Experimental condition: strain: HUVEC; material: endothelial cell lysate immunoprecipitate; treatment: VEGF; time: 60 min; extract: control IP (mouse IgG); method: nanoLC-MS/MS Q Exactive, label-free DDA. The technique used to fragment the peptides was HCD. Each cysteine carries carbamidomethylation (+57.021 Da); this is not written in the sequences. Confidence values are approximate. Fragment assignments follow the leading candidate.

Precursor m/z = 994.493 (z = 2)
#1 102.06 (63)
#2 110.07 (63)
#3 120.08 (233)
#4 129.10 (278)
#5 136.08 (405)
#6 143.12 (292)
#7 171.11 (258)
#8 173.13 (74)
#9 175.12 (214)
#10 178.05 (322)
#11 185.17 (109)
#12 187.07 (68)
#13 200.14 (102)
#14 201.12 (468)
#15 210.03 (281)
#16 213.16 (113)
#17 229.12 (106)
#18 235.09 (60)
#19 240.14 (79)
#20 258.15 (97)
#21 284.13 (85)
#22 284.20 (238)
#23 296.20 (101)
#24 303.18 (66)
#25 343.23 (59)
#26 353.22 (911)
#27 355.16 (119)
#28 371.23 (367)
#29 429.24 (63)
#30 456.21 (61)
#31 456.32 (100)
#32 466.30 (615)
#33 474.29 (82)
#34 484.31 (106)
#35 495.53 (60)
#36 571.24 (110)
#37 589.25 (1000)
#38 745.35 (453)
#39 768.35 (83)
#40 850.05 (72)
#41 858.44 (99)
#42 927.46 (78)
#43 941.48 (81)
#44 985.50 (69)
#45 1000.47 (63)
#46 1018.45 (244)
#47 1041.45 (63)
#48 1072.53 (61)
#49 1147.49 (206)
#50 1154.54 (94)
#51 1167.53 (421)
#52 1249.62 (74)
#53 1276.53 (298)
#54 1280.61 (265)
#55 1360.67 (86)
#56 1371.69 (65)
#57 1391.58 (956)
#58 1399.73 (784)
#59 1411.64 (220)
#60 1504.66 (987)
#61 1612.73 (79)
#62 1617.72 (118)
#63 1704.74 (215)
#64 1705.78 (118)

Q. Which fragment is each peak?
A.
235.09	y2 +TD
589.25	y6
745.35	y7 +R
858.44	y8 +L
1018.45	y9 +C
1147.49	y10 +E
1276.53	y11 +E
1391.58	y12 +D
1504.66	y13 +L
1617.72	y14 +I
171.11	b2 +GI
284.20	b3 +I
371.23	b4 +S
484.31	b5 +I
1399.73	b12
571.24	y6-H2O
1000.47	y9-H2O
353.22	b4-H2O
466.30	b5-H2O
143.12	a2
343.23	a4
456.32	a5
985.50	precursor-H2O 2+
173.13	int. IS-CO
187.07	int. GE
201.12	int. IS
229.12	int. LD
284.13	int. PGE
355.16	int. PGEA
456.21	int. PGEAT
102.06	E immonium

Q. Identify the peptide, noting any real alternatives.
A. GIISILDEECLRPGEATD
How sure: firm, 99%

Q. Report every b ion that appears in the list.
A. b2, b3, b4, b5 and b12.

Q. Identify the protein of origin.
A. Unconventional myosin-Ic (MYO1C, O00159), residues 489 to 506.

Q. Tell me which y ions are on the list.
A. y2, y6, y7, y8, y9, y10, y11, y12, y13 and y14.